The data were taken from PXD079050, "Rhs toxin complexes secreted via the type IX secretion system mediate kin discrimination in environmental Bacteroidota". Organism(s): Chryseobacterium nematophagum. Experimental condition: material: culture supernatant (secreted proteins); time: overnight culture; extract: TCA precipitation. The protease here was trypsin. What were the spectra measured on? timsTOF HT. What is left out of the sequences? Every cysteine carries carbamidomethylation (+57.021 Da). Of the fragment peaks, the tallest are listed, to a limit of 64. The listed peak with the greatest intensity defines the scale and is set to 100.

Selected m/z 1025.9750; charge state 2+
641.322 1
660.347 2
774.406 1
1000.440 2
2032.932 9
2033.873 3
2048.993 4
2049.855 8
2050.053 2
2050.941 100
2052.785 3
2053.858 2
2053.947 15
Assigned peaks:
y6	660.347
y7 +N	774.406
precursor	2050.941
Rank 1: EWENFDNVKDNPTDISK, probability 0.60